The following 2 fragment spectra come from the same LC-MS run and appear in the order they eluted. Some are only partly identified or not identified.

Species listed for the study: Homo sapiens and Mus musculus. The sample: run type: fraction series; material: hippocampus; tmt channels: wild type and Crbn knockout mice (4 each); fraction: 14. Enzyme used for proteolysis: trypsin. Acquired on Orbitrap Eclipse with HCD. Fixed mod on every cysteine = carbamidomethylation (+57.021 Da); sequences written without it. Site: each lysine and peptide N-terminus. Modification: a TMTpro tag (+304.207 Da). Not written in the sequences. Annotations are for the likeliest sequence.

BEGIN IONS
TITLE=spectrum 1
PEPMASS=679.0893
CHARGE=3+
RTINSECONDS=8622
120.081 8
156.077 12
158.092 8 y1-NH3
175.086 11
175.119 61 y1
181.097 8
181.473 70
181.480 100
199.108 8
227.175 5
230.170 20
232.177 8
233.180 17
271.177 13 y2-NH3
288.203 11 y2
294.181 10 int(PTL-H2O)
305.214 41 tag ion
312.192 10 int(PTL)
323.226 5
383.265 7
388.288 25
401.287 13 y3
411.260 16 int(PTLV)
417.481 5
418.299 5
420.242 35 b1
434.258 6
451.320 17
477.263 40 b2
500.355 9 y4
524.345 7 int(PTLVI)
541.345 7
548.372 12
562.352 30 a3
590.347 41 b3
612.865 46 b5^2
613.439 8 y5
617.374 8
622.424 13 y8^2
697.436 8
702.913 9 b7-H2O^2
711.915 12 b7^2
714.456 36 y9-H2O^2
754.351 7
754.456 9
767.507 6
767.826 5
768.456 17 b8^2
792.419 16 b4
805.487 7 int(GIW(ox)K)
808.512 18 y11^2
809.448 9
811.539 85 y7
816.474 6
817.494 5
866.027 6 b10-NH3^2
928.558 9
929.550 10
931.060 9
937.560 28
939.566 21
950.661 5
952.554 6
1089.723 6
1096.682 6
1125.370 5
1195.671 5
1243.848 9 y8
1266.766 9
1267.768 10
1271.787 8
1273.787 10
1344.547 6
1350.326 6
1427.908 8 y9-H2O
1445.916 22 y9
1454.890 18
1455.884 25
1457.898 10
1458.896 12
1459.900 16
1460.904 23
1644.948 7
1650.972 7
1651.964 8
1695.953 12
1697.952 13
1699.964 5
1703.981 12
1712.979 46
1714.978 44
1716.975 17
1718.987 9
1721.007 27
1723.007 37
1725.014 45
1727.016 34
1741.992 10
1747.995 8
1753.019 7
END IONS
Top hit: DGIW(ox)KPTLVILR (prob. 90%)
Modified residues: oxidation on W4
Elemental formula: C83[13C]14H161N19[15N]4O23
Neutral mass: 2034.246 Da

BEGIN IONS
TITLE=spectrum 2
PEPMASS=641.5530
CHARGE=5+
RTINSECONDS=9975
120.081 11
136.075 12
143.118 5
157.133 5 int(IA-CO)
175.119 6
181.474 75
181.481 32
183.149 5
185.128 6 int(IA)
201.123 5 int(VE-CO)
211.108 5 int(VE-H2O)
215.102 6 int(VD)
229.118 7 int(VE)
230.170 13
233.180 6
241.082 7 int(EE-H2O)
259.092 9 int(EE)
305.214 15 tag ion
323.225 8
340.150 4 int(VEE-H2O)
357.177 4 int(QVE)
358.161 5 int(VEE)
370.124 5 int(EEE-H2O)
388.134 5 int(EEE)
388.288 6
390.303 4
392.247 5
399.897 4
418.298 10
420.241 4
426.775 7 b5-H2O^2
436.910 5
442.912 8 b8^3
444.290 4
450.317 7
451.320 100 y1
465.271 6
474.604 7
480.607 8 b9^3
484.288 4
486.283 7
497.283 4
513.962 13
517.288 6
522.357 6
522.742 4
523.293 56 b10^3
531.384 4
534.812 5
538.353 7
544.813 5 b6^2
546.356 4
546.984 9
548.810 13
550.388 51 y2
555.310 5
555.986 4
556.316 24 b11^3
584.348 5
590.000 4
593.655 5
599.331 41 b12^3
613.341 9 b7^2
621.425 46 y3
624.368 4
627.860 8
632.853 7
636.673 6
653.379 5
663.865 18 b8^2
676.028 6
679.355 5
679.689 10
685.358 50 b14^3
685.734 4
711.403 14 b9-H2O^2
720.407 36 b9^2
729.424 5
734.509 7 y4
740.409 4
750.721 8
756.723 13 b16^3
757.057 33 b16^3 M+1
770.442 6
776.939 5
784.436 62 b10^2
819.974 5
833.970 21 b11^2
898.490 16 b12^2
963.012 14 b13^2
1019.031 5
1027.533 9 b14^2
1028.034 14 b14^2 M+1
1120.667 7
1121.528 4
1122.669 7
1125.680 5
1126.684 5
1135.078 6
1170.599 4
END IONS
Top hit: RPIAQW(diox)HTLQVEEEVDAMLAVK (prob. 80%)
Neutral mass: 3202.729 Da